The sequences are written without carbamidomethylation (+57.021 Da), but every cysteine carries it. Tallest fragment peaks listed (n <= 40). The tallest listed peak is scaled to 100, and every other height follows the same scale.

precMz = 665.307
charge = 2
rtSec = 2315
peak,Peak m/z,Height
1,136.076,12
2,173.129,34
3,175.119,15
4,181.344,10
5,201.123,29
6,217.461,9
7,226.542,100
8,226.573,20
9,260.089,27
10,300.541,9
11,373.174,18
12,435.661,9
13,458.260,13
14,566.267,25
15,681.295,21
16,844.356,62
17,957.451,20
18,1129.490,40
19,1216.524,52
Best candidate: ISGDIYDNYNR [0.99]
Modified residues: none | Elemental formula: C57H84N16O21 | Calculated mass: 1328.5997 Da | Measured neutral mass: 1328.599 Da | Stretches of unproven order: G3-D4, N8-N10
Ion assignments: Imm-Y = 136.076, a_2 = 173.129, y_1 = 175.119, b_2 = 201.123, int(SGD) = 260.089, b_4 = 373.174, y_4 = 566.267, y_5 = 681.295, y_6 = 844.356, y_7 = 957.451, y_9 = 1129.490, y_10 = 1216.524

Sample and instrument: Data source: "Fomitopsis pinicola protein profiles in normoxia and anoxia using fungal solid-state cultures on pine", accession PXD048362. The material is from Fomitopsis pinicola. For digestion, trypsin was used. Spectra were acquired on Orbitrap Exploris 480.